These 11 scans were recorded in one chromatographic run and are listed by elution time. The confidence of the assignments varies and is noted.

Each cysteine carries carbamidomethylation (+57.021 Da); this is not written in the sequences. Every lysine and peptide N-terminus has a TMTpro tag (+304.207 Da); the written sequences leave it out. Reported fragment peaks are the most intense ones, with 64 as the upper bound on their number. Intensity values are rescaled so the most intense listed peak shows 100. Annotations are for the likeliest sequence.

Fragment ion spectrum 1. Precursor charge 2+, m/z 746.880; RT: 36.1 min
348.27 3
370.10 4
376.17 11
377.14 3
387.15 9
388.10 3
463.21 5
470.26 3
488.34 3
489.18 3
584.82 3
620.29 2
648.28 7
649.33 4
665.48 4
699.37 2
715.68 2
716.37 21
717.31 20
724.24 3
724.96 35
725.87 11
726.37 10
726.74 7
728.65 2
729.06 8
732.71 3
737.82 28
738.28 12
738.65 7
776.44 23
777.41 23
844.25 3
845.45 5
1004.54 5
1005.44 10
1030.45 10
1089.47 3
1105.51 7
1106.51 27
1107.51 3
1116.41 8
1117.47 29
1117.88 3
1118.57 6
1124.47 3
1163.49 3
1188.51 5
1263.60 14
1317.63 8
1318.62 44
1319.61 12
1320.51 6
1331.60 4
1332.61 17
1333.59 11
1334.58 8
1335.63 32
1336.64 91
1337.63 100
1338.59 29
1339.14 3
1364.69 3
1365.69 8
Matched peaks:
  348.27 a1
  370.10 y3-NH3
  376.17 b1
  377.14 b1+i
  387.15 y3
  388.10 y3+i
  463.21 b2
  470.26 y4-H2O
  488.34 y4
  620.29 a4
  648.28 b4
  699.37 y6-NH3
  716.37 y6
  776.44 b5
  845.45 a6
  1004.54 b7
  1105.51 b8
  1116.41 y10
  1317.63 b10
Best hit: ASGQQPMTPDR selected as M+1
Probability correct: 40%
Alternatives: ASGQQ[Deamidated]PMTPDR [25%]; ASGQ[Deamidated]QPMTPDR [10%]
Deamidation and a 13C precursor both add about 1 Da.

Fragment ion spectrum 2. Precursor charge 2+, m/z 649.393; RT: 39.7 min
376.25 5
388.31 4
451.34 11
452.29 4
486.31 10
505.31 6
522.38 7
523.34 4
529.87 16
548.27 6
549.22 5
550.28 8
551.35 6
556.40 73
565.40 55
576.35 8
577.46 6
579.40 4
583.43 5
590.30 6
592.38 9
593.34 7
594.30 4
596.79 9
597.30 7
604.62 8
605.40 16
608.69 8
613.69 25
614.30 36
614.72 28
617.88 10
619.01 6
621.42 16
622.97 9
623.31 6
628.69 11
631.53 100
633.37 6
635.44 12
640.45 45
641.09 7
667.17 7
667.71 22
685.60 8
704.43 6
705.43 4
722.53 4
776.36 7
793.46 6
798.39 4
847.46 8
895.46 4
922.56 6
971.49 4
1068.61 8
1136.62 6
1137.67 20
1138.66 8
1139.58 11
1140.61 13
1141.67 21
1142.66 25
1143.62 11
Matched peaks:
  376.25 b1
  451.34 y1
  452.29 y1+i
  522.38 y2
  548.27 a3
  576.35 b3
  640.45 prec-H2O²⁺
  704.43 y4-H2O
  722.53 y4
  793.46 y5
  847.46 b6
  922.56 y6
Best hit: AEAQ[Deamidated]AAK
Probability correct: 65%

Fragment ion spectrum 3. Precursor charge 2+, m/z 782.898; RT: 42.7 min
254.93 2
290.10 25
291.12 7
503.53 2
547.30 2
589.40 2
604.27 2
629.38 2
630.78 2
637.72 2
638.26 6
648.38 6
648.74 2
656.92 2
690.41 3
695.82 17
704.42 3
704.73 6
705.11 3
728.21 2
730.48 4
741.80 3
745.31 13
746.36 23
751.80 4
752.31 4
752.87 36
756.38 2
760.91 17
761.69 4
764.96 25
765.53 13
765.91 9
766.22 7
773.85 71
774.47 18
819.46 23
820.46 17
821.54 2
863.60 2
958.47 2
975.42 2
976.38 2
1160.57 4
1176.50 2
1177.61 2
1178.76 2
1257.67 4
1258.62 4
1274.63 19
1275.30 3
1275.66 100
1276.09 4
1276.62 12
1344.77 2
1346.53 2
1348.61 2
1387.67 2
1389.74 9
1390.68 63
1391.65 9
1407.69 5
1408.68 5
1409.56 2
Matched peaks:
  290.10 y2
  589.40 b2
  690.41 b3
  695.82 b9²⁺
  728.21 y6-NH3
  745.31 y6
  773.85 prec-H2O²⁺
  819.46 b4
  958.47 y8-NH3
  1257.67 b8-NH3
  1274.63 b8
  1389.74 b9
Best hit: QRTEGPWDDR selected as M+1
Probability correct: 95%

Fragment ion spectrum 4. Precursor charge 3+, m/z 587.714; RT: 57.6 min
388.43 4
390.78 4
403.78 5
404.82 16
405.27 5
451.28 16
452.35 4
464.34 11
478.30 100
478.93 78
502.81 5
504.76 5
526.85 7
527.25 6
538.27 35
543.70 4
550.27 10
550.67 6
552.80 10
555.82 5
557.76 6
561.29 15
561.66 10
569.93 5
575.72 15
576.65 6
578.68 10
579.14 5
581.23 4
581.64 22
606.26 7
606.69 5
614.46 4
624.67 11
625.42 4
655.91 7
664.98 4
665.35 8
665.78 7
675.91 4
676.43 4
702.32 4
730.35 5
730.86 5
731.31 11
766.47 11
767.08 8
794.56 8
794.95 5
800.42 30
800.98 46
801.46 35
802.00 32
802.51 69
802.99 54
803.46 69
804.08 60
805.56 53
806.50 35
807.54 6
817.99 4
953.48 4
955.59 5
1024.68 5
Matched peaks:
  404.82 b2²⁺
  451.28 y1
  452.35 y1+i
  478.30 b3²⁺
  526.85 b4²⁺
  550.27 y2
  581.64 prec-H2O³⁺
  805.56 y5
  806.50 y5+i
  955.59 b3
Best hit: KAFPGTVK selected as M+1
Probability correct: 25%
Alternatives: QGGIAAVVVLPK selected as M+1 [10%]
More than one peptide fits the precursor and some of the fragments.

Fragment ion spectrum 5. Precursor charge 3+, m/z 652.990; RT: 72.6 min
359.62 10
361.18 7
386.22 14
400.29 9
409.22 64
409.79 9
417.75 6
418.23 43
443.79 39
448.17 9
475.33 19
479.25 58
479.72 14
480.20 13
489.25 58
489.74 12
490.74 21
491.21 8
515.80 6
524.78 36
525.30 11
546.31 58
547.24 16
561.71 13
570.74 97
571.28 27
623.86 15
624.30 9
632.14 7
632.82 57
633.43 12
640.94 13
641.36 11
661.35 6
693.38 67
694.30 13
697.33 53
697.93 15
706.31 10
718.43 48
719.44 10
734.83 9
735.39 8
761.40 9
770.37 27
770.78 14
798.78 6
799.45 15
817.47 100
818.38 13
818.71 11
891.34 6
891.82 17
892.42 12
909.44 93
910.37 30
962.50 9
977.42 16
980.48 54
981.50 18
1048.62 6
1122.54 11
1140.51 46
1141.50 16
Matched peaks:
  361.18 y2
  418.23 y3
  475.33 b2
  489.25 y4
  490.74 y9²⁺
  515.80 b8-H2O²⁺
  524.78 b8²⁺
  546.31 y5
  547.24 y5+i
  570.74 y10²⁺
  623.86 b10-H2O²⁺
  632.82 b10²⁺
  661.35 b4
  693.38 y6
  694.30 y6+i
  697.33 b11-H2O²⁺ or y13-H2O²⁺
  706.31 y13²⁺ or b11²⁺
  718.43 b5
  719.44 b5+i
  734.83 b12²⁺
  761.40 b13-H2O²⁺
  770.37 b13²⁺
  798.78 b14²⁺
  817.47 b6
  818.38 b6+i
  891.34 y8-H2O
  892.42 y8-NH3 or b15²⁺
  909.44 y8
  910.37 y8+i
  962.50 y9-H2O
  977.42 b7
  980.48 y9
  981.50 y9+i
  1048.62 b8
  1122.54 y10-H2O
  1140.51 y10
  1141.50 y10+i
Best hit: AVADGVCAN[Deamidated]TFGAGWR
Probability correct: 90%

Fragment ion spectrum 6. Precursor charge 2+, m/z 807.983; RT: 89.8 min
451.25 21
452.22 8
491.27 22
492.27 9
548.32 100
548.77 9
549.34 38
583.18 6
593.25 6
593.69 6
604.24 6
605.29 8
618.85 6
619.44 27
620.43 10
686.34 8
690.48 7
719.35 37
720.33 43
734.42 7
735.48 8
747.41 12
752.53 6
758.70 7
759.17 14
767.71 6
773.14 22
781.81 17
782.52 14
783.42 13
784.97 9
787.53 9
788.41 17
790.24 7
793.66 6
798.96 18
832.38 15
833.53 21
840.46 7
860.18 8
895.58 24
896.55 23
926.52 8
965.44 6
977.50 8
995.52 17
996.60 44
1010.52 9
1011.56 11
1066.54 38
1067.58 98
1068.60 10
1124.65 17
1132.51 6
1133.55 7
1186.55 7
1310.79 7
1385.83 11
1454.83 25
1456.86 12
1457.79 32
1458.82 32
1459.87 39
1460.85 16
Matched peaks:
  451.25 y1
  452.22 y1+i
  491.27 b1
  492.27 b1+i
  548.32 y2
  604.24 b2
  619.44 y3
  620.43 y3+i
  719.35 b3
  782.52 y4
  832.38 b4
  895.58 y5
  977.50 b5-H2O
  995.52 b5
  1010.52 y6
  1066.54 b6
Best hit: WLDLYAPK selected as M+1
Probability correct: 99%

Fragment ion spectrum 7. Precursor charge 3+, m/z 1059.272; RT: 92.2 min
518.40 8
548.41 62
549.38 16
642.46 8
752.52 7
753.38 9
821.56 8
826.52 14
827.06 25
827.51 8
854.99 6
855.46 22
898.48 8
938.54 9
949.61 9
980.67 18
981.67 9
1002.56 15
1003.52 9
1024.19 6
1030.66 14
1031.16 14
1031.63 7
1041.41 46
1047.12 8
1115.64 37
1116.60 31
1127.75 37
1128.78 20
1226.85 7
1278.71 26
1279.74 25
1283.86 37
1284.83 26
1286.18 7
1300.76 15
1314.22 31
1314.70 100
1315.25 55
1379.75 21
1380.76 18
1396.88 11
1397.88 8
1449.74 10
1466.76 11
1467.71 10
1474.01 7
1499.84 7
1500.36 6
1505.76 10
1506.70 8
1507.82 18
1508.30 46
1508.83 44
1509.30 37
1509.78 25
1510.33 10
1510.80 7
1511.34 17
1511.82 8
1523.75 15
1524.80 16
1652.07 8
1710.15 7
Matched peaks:
  518.40 b2
  548.41 y2
  549.38 y2+i
  642.46 y6²⁺
  752.52 b4
  753.38 b11-H2O²⁺
  821.56 b5-H2O
  826.52 y10²⁺
  855.46 y11²⁺
  898.48 y12²⁺
  980.67 y3
  981.67 y3+i
  1002.56 b6
  1003.52 b6+i
  1030.66 y14²⁺
  1115.64 b7
  1116.60 b7+i
  1127.75 y4
  1128.78 y4+i
  1226.85 y5
  1278.71 b8
  1279.74 b8+i
  1283.86 y6
  1284.83 y6+i
  1286.18 y18²⁺
  1314.70 b19²⁺
  1379.75 b9
  1380.76 b9+i
  1396.88 y7
  1397.88 y7+i
  1449.74 b10-NH3
  1466.76 b10
  1467.71 b10+i
  1505.76 b11-H2O
  1506.70 b11-H2O+i
  1523.75 b11
  1524.80 b11+i
  1652.07 y10
Best hit: NVSFSYIYTSGPGTLGVFKPK selected as M+1
Probability correct: 99%

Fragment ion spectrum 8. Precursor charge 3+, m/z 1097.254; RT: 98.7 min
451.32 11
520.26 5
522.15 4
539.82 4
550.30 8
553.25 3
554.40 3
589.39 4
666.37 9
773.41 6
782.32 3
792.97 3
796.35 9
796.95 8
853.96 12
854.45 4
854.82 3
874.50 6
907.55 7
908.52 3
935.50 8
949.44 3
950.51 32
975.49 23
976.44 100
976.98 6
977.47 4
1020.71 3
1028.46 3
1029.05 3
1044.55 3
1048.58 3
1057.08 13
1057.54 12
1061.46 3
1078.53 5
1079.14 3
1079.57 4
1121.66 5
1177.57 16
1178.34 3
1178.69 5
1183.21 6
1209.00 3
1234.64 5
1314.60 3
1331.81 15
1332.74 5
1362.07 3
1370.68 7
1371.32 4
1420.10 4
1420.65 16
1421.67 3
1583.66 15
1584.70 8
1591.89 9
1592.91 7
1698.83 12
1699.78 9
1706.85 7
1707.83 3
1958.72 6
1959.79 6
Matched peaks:
  451.32 y1
  520.26 b2
  550.30 y2
  666.37 y9²⁺
  773.41 b5
  796.35 y11²⁺
  853.96 y12²⁺
  874.50 b6
  907.55 y5
  908.52 y5+i
  935.50 y13²⁺
  1020.71 y6
  1057.08 y16²⁺
  1061.46 b8-NH3
  1078.53 b8
  1121.66 y7
  1177.57 b9
  1183.21 b20-H2O²⁺
  1331.81 y9
  1332.74 y9+i
  1370.68 b23²⁺
  1420.10 b24²⁺
  1420.65 b12
  1421.67 b12+i
  1583.66 b13
  1584.70 b13+i
  1591.89 y11
  1592.91 y11+i
  1698.83 b14
  1699.78 b14+i
  1706.85 y12
  1707.83 y12+i
  1958.72 b16
  1959.79 b16+i
Best hit: NTPGVTGFVGN[Deamidated]AYDPYPLTLDEIVK
Probability correct: 95%

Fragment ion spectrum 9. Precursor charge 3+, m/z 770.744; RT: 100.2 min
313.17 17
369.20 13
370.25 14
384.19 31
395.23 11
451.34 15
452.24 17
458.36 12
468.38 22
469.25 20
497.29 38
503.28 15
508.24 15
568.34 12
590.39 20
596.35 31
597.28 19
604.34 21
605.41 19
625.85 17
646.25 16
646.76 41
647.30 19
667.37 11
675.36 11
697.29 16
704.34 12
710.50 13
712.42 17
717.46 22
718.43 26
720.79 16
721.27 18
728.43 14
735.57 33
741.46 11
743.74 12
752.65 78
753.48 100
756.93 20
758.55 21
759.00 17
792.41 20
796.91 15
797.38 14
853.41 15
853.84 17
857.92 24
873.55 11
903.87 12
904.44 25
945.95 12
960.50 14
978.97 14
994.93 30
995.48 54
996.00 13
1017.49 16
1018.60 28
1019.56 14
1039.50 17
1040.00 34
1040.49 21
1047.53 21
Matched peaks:
  384.19 y4-H2O
  503.28 y5
  604.34 y6
  646.76 b9²⁺
  675.36 b10²⁺
  717.46 y7
  721.27 b4
  796.91 b12²⁺
  853.41 b13²⁺
  960.50 y9
  1017.49 y10
  1040.00 b17²⁺
Best hit: TDISDVEN[Deamidated]LGGWLTTVAGR selected as M+1
Probability correct: 65%
Alternatives: TDISDVENLGGWLTTVAGR selected as M+2 [20%]
Deamidation and a 13C precursor both add about 1 Da.

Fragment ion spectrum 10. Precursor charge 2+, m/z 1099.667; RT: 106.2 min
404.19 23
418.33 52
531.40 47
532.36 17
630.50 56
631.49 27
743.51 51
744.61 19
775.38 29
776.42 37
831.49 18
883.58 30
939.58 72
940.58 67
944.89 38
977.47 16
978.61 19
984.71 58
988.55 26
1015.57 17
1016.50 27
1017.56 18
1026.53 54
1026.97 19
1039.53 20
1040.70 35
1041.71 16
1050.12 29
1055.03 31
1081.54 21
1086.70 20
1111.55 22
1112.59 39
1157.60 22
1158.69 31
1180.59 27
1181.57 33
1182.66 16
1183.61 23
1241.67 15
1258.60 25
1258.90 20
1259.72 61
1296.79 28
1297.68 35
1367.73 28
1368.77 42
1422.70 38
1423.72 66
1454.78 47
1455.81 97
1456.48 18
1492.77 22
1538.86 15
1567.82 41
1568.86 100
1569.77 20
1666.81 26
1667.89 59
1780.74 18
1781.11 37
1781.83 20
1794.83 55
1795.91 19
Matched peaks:
  418.33 b1
  531.40 b2
  532.36 b2+i
  630.50 b3
  631.49 b3+i
  743.51 b4
  744.61 b4+i
  883.58 b6-H2O
  939.58 y9
  1015.57 b7
  1040.70 y10
  1041.71 y10+i
  1086.70 b8
  1111.55 y11
  1157.60 b9
  1182.66 y12
  1241.67 b10-NH3
  1258.90 b10
  1296.79 y13
  1367.73 y14
  1454.78 y15
  1567.82 y16
Best hit: LLVLSANAATPGEIAALLR selected as M+1
Probability correct: 99%

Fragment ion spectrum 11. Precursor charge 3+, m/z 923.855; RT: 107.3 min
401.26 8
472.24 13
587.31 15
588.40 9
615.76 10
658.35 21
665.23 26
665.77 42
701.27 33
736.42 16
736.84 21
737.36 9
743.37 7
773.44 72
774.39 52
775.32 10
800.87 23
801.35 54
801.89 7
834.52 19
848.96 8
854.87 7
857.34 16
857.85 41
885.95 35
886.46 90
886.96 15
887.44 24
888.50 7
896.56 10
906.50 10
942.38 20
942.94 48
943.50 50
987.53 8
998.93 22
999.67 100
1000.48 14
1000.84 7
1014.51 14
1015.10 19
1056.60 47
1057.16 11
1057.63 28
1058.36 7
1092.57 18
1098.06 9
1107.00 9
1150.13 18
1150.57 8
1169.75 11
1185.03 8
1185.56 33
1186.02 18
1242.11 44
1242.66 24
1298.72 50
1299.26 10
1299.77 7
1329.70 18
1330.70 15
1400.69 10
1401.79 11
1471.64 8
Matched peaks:
  401.26 y3
  472.24 y4
  587.31 y5
  658.35 y6
  736.84 b11²⁺
  773.44 y7
  801.35 b12²⁺
  834.52 y16²⁺
  857.85 b13²⁺
  885.95 b14²⁺
  886.46 y8
  942.94 b15²⁺
  987.53 b6
  998.93 b16²⁺
  999.67 y9
  1000.48 y9+i
  1056.60 y10
  1092.57 b18²⁺
  1169.75 y11
  1185.56 b20²⁺
  1242.11 b21²⁺
  1298.72 y12
  1329.70 b9
  1330.70 b9+i
  1400.69 b10
  1401.79 b10+i
Best hit: LALQEQDQVAAELGLLDADALLR
Probability correct: 90%

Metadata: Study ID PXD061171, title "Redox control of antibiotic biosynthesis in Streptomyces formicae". Biological source: Streptomyces formicae. Sample conditions: material: whole-cell biomass; medium: SFM agar; time: 5 days growth. Digestion: trypsin. Acquisition: CID on Orbitrap Eclipse. Low-resolution MS/MS; allow 0.5 m/z on fragment masses.